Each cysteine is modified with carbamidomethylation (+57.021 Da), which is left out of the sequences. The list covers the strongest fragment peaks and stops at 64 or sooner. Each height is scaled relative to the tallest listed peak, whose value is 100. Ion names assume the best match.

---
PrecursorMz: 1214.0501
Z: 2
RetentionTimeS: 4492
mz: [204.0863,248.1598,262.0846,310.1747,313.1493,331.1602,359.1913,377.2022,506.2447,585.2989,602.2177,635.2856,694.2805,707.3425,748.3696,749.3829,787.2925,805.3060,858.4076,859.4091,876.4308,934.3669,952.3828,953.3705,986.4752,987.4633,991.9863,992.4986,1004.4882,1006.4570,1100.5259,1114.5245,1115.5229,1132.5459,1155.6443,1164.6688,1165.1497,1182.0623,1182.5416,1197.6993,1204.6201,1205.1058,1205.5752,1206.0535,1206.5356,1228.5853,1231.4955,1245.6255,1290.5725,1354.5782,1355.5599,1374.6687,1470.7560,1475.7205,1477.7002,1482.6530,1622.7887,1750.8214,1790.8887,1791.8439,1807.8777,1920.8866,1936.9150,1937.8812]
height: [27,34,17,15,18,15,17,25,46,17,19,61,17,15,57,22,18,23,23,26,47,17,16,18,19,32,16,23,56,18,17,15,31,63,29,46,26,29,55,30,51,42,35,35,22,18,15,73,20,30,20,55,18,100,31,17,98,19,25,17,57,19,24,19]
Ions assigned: 248.1598 is y2, 262.0846 is internal TC, 313.1493 is b4-H2O, 331.1602 is b4, 359.1913 is y3-H2O, 377.2022 is y3, 506.2447 is y4, 602.2177 is b6-H2O, 635.2856 is y5, 748.3696 is y6, 805.3060 is b8, 859.4091 is y7-NH3, 876.4308 is y7, 934.3669 is b9-H2O, 952.3828 is b9, 986.4752 is y8-H2O, 987.4633 is y8-NH3, 1004.4882 is y8, 1114.5245 is y9-H2O, 1115.5229 is y9-NH3, 1132.5459 is y9, 1245.6255 is y10, 1374.6687 is y11, 1475.7205 is y12, 1622.7887 is y13, 1807.8777 is y15, 1936.9150 is y16
Possible sequences:
1. ASATCEGQFTELQQQLEEETK (99%)
Elemental formula: C100H159N27O41S
Calculated mass: 2426.0907 Da
Error: -2.1 ppm
Backbone bonds with an ion: 15 of 20
Measured neutral mass: 2426.086 Da
Residues the ladder does not order: A1-T4, G7-Q8, T20-K21

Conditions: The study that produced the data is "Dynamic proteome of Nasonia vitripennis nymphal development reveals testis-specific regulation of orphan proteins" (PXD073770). The specimen is from Nasonia vitripennis. Enzyme: trypsin. The mass spectrometer was Q Exactive HF.